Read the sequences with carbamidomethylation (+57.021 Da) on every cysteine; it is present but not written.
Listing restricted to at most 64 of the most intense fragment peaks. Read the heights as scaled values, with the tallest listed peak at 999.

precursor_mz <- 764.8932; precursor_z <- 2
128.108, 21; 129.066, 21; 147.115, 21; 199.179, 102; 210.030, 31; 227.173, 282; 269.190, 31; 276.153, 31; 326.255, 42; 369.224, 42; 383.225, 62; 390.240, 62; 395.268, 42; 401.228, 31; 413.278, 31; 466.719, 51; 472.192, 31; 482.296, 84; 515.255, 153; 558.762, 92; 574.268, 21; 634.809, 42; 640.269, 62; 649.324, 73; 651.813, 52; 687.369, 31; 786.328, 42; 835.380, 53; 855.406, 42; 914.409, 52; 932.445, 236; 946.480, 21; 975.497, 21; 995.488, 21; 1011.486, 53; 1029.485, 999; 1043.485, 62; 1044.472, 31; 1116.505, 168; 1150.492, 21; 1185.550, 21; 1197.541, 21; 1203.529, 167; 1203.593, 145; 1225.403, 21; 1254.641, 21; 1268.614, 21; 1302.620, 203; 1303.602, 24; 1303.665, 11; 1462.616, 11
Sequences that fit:
  LIVSSPPGEGSDSGVK (prob. 99%)
Precursor error: -4.1 ppm
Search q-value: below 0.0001
Observed mass: 1527.772 Da
Order not shown by the fragments: G8-E9, G10-D12, S13-V15
Annotated peaks:
- 147.12: y(1)
- 390.24: y(4)
- 649.32: y(7)
- 835.38: y(9)
- 932.45: y(10)
- 466.72: y(10)++
- 1029.49: y(11)
- 515.26: y(11)++
- 1116.51: y(12)
- 558.76: y(12)++
- 1203.53: y(13)
- 1302.62: y(14)
- 651.81: y(14)++
- 227.17: b(2)
- 413.28: b(4)
- 914.41: y(10)-H2O
- 1011.49: y(11)-H2O
- 1185.55: y(13)-H2O
- 395.27: b(4)-H2O
- 482.30: b(5)-H2O
- 199.18: a(2)

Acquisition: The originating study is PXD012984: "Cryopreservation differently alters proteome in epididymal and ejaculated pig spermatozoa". Species sampled: Sus scrofa domesticus. The sample: material: spermatozoa. Digested with trypsin. Source instrument: TripleTOF 5600.